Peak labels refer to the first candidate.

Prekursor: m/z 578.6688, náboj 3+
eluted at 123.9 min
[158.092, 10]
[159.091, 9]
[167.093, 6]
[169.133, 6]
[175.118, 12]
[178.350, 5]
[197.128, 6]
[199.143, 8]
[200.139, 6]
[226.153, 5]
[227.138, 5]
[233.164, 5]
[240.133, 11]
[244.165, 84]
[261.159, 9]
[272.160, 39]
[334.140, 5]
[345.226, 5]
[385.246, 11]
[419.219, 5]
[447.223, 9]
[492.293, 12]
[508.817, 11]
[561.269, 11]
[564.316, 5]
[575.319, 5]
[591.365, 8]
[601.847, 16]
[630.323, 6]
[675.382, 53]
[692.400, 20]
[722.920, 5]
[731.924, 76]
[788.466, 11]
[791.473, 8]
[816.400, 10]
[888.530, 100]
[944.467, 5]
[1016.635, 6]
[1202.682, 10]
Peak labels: {"y1-17": 158.092, "int PV-28": 169.133, "y1": 175.118, "int PV": 197.128, "int KP": 226.153, "int LF-28": 233.164, "a2": 244.165, "int LF": 261.159, "b2": 272.160, "int FGE": 334.140, "y3": 345.226, "b3": 385.246, "int LFGE": 447.223, "y4": 492.293, "y9^2+": 508.817, "y5": 591.365, "y11^2+": 601.847, "y12^2+": 675.382, "y6": 692.400, "y13-18^2+": 722.920, "y13^2+": 731.924, "y14^2+": 788.466, "y7": 791.473, "y8": 888.530, "y9": 1016.635, "y11": 1202.682}
Plausible peptides:
  [+57.0215]-TLLFGEKPVTVFGIR: 85%
Theoretical neutral mass: 1732.9876 Da
Precursor mass error: -1.7 ppm
Cleavages seen: 12 of 14
Precursor neutral mass: 1732.985 Da
Order not shown by the fragments: G5-E6, G13-I14

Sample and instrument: Sample origin: Arabidopsis thaliana. The study determines the structure and flexibility of the plant TPLATE endocytic complex by integrative structural approaches including crosslinking mass spectrometry. The enzyme used for digestion was trypsin.